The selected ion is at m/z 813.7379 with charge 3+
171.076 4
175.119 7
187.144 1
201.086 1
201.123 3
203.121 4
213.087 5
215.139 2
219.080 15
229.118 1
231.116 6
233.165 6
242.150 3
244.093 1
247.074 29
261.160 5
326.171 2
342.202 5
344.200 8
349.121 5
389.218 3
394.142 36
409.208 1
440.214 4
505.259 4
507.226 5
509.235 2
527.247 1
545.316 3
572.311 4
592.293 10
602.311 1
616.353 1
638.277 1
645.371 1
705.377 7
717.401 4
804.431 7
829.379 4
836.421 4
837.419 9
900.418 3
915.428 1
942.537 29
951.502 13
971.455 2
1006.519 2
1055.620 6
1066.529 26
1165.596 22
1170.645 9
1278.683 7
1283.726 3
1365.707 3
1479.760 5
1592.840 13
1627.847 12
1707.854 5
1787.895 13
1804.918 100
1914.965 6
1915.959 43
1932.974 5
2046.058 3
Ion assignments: 175.12 [y1 +R] | 545.32 [y4 +NQK] | 616.35 [y5 +A] | 717.40 [y6 +T] | 804.43 [y7 +S] | 951.50 [y8 +F] | 1066.53 [y9 +D] | 1165.60 [y10 +V] | 1278.68 [y11 +L] | 1365.71 [y12 +S] | 1479.76 [y13 +N] | 1592.84 [y14 +L] | 1707.85 [y15 +D] | 1804.92 [y16 +P] | 1932.97 [y17 +Q] | 2046.06 [y18 +L] | 247.07 [b2 +DM] | 394.14 [b3 +F] | 507.23 [b4 +L] | 1787.90 [y16-NH3] | 1914.97 [y17-H2O] | 1915.96 [y17-NH3] | 219.08 [a2] | 201.12 [int SL] | 213.09 [int PD] | 229.12 [int DL] | 233.17 [int FL-CO] | 242.15 [int LQ] | 261.16 [int FL] | 326.17 [int PDL] | 389.22 [int FLQ] | 440.21 [int PDLN] | 527.25 [int PDLNS]
Proposed sequence: DMFLQPDLNSLVDFSTANQKR
Assignment confidence: 99%
Close rivals: n/a
Theoretical neutral mass: 2438.1900 Da; Matched intensity: 73%; Bond coverage: 17 of 20; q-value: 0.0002; From protein: Myb-binding protein 1A (Mybbp1a, Q7TPV4); Location: 410-430; Taxon: Mus musculus; Precursor neutral mass: 2438.192 Da; Residues whose order the peaks leave open: D1-M2, N18-K20

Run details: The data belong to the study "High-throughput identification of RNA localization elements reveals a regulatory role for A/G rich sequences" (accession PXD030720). The sample was obtained from Mus musculus. Protease: trypsin. Run on Q Exactive HF. The peak lists were processed by MaxQuant, which moves fragments of known charge to their 1+ m/z.